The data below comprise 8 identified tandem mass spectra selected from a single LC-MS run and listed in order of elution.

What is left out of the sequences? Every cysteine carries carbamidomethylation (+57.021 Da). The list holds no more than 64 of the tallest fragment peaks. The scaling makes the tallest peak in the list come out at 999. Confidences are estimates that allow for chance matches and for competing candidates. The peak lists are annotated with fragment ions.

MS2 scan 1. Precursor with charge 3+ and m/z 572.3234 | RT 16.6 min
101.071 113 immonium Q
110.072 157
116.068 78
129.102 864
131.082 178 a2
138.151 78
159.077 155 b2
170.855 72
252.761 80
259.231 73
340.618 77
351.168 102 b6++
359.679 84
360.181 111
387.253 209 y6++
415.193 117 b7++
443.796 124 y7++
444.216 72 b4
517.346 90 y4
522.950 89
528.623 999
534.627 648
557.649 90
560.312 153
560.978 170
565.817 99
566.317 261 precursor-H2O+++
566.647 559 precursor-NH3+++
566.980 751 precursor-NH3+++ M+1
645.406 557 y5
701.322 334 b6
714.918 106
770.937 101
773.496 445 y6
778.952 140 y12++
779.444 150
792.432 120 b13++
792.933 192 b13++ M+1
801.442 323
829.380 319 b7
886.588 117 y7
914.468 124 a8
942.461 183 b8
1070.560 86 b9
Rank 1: SAERQEQIKQRTKL 0.99
Molecular formula: C71H127N25O24
Theoretical neutral mass: 1713.9486 Da
Precursor mass error: -0.1 ppm
Intensity explained: 54%
Residues the ladder does not order: S1-A2, E3-R4, Q5-E6, R11-K13

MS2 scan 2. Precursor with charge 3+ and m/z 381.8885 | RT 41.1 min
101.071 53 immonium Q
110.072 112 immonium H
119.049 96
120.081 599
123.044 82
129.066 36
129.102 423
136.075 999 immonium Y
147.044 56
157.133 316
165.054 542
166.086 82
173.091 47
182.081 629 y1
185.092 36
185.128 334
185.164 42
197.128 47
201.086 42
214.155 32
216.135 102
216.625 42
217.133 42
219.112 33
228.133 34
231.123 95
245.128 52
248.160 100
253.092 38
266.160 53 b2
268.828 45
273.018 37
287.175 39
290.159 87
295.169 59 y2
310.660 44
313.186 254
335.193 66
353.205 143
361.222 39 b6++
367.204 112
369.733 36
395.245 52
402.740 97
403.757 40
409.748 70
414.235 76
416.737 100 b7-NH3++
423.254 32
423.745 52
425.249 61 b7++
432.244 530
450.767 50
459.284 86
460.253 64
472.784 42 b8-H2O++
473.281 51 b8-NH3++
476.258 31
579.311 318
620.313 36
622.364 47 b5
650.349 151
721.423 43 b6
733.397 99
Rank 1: KHDKLVQLY 0.99
Molecular formula: C53H86N14O14
Theoretical neutral mass: 1142.6448 Da
Precursor mass error: -1.0 ppm
Intensity explained: 28%
Residues the ladder does not order: K1-H2, D3-L5

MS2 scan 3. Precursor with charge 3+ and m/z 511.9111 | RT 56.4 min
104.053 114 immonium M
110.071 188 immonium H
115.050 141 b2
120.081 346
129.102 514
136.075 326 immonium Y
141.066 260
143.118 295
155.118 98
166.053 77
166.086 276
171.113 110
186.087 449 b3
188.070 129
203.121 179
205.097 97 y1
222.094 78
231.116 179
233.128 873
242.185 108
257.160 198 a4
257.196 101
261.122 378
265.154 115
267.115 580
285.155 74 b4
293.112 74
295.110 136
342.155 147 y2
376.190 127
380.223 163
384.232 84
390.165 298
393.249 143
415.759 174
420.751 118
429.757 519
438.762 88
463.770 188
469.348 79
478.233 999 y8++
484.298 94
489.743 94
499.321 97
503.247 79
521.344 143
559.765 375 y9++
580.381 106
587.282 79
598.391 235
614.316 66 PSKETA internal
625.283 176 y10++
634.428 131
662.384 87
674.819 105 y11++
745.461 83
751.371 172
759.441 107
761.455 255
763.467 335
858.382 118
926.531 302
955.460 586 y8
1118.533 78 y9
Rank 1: GGAVMYPSKETAHW 0.99
Molecular formula: C69H100N18O20S
Theoretical neutral mass: 1532.7082 Da
Precursor mass error: +2.1 ppm
Intensity explained: 30%
Residues the ladder does not order: P7-A12

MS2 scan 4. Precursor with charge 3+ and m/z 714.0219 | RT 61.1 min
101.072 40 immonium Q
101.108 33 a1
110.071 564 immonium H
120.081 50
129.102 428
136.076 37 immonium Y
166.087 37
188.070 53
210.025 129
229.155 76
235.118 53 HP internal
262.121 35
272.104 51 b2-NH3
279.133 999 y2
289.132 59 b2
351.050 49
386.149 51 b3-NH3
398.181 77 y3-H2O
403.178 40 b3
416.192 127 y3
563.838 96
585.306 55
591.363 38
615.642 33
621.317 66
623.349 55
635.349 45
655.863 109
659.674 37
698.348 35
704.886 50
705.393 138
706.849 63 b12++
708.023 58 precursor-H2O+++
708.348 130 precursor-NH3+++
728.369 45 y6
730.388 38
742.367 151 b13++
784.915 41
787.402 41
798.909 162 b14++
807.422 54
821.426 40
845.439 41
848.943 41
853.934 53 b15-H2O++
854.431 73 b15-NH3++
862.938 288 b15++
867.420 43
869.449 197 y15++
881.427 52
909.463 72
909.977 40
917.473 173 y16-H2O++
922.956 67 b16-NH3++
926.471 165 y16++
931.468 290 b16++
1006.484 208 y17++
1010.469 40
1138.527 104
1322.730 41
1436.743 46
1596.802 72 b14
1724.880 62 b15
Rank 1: KCNPVQRISAEEALQHPY 0.90
Molecular formula: C92H146N28O29S
Theoretical neutral mass: 2139.0531 Da
Precursor mass error: -4.3 ppm
Intensity explained: 65%
Residues the ladder does not order: P4-E12, P17-Y18

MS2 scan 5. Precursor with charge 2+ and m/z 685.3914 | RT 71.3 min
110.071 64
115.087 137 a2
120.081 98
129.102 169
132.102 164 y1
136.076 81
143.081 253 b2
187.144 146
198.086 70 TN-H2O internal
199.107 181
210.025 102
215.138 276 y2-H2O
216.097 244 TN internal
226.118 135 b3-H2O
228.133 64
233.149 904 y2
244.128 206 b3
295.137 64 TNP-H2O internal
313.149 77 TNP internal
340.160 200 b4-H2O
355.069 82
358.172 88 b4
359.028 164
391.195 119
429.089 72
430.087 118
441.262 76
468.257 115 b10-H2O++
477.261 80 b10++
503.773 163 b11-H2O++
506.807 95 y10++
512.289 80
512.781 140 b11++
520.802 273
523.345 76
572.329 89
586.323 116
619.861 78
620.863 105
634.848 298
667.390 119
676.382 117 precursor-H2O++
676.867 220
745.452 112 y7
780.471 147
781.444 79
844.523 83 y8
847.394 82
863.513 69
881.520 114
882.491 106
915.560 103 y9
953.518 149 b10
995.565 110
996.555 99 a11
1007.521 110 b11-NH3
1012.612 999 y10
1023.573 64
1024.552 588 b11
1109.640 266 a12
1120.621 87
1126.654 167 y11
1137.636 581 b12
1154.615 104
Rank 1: AATNPAVRTAAITL 0.99
Molecular formula: C59H104N18O19
Theoretical neutral mass: 1368.7725 Da
Precursor mass error: -3.1 ppm
Intensity explained: 63%
Residues the ladder does not order: R8-A10

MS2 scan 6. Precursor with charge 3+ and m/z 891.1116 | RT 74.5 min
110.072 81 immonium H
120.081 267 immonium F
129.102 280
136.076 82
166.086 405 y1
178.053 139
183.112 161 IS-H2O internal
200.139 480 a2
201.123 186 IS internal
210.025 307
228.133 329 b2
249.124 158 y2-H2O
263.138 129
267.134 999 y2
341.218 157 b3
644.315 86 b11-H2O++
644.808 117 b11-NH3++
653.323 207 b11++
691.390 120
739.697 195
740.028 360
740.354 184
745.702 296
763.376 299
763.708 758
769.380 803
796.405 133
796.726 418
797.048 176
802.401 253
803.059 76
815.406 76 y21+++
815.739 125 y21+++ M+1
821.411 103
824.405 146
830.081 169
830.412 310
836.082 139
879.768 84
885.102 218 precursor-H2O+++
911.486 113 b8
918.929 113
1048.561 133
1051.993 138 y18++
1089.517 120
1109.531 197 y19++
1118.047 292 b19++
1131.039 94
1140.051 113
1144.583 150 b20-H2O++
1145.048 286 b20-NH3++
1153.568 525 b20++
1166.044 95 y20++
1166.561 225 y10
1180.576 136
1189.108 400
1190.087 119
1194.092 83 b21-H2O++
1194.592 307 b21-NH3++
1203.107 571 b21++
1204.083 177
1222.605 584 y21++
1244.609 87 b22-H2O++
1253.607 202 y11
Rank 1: QVLIDARDCPHISQRSQTEAVTF 0.99
Molecular formula: C113H183N35O38S
Theoretical neutral mass: 2670.3184 Da
Precursor mass error: -2.0 ppm
Intensity explained: 52%
Residues the ladder does not order: Q1-V2, A6-D8, C9-H11, Q14-E19

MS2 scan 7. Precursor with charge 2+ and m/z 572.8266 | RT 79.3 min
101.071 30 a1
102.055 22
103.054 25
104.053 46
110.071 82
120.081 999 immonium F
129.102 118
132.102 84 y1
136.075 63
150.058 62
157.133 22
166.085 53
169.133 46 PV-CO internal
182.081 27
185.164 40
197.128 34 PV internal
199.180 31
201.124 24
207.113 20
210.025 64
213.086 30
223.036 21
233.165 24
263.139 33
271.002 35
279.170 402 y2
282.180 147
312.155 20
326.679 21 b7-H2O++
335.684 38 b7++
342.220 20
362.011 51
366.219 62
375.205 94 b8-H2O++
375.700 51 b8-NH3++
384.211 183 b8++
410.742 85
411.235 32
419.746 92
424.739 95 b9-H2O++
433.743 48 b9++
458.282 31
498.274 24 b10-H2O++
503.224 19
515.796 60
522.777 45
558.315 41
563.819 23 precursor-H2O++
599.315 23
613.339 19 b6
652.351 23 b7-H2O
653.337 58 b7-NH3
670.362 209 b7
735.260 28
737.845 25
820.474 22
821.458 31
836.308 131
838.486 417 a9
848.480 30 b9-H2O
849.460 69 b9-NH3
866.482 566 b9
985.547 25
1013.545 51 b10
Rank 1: QLRAGSGPVFL 0.99
Molecular formula: C52H85N15O14
Theoretical neutral mass: 1143.6400 Da
Precursor mass error: -1.2 ppm
Intensity explained: 66%
Residues the ladder does not order: Q1-S6

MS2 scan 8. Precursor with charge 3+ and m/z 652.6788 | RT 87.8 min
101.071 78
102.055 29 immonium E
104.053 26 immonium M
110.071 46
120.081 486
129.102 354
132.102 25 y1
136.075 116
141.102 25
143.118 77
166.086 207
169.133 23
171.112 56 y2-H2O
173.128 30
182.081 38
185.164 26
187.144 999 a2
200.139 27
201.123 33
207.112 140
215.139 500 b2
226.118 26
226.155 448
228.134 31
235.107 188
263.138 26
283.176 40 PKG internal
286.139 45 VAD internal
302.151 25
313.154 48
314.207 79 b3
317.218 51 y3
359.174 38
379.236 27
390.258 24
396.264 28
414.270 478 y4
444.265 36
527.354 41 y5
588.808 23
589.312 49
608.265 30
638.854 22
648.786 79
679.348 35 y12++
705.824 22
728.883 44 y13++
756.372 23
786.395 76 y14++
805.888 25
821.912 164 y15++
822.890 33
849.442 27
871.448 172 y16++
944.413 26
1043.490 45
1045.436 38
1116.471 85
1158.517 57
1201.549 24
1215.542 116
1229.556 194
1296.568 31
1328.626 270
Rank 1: TLVADVNADRNMEIPKGL 0.99
Molecular formula: C83H142N24O28S
Theoretical neutral mass: 1955.0146 Da
Precursor mass error: -0.0 ppm
Intensity explained: 42%
Residues the ladder does not order: T1-L2, N7-E13, K16-G17

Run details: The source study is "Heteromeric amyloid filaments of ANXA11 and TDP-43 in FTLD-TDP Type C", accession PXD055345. This sample is of Homo sapiens origin. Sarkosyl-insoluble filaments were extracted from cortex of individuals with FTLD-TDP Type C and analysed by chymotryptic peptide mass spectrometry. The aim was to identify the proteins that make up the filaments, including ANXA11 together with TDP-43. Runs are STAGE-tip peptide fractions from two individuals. Sample details: material: prefrontal cortex, sarkosyl-insoluble filament extract; clinical group: FTLD-TDP type C; extract: sarkosyl-insoluble, chymotrypsin digest; fraction: 4. Enzyme: chymotrypsin. Precursors were fragmented using HCD; instrument: Q Exactive Plus.